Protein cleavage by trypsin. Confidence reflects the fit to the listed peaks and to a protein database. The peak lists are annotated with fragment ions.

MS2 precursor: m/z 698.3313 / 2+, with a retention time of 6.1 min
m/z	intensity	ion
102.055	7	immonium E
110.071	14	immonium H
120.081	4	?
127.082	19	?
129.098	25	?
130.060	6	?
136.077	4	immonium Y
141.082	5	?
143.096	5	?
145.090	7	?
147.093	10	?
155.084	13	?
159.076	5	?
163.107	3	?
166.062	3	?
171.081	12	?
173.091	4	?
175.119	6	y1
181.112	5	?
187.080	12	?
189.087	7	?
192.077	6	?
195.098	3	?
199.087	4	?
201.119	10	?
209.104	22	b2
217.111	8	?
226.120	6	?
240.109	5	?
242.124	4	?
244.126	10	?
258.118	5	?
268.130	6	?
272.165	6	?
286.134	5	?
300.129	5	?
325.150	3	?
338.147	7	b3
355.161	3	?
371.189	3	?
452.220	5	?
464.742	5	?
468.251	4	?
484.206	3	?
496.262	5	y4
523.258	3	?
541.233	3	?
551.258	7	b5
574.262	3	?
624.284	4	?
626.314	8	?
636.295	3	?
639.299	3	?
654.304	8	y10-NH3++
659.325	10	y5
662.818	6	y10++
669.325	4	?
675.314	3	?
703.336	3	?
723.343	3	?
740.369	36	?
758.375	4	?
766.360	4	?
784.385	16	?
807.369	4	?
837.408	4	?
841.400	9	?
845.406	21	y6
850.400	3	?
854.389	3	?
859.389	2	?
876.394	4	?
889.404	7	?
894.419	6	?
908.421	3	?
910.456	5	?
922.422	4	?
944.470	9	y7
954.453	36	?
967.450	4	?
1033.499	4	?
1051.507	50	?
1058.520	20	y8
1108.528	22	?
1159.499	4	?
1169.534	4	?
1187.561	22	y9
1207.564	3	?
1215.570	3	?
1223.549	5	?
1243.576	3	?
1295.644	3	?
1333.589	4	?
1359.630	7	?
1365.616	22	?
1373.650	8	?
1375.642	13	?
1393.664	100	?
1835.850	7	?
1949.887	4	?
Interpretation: AHENVWYSHPR
Certainty: 99%
Formula: C63H86N20O17; Calculated monoisotopic mass: 1394.6480 Da; Error: +0.0 ppm; Share of listed intensity explained: 19%; Bond coverage: 8 of 10; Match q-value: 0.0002; Neutral mass: 1394.648 Da